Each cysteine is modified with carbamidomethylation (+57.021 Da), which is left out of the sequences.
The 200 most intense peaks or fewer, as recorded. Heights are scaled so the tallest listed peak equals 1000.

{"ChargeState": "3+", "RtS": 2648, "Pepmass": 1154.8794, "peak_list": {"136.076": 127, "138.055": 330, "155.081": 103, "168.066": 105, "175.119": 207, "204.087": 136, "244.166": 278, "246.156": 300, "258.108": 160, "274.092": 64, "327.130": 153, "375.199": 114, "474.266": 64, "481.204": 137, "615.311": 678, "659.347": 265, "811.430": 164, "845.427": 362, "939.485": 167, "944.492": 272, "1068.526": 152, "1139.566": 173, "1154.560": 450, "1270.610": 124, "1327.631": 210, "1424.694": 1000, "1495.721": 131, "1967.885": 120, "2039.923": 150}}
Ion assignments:
ion	m/z
internal PG	155.081
y1	175.119
y2	246.156
internal QE	258.108
internal PGGD	327.130
y3	375.199
y4	474.266
internal PGPGGD	481.204
b5	615.311
y6	659.347
b7	811.430
y7	845.427
b8	939.485
y8	944.492
b9	1068.526
b10	1139.566
y12	1270.610
y13	1327.631
y14	1424.694
y15	1495.721
b19	1967.885
Candidates, best first: {"RESLEPVQEAGGQAEAEGEAPGPGGDVWGQVEAR": "strong"}
Modifications: none
Chemical formula: C145H224N44O55
Theoretical neutral mass: 3461.6084 Da
Error: +2.3 ppm
Intensity explained: 76%
Bonds covered: 16 of 33
Protein match: Cell growth regulator with EF hand domain protein 1 (CGREF1, F6RYJ8)
Position in protein: 217-250
Taxon: Equus caballus

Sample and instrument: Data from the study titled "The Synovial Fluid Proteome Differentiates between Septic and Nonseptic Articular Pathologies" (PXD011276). The sample analysed here came from Equus caballus. Sample details: material: synovial fluid; health: healthy; collection: post mortem, abattoir; extract: ProteoMiner low-abundance protein enrichment, on-bead tryptic digest. Proteins were proteolysed with trypsin. Measured on Q Exactive.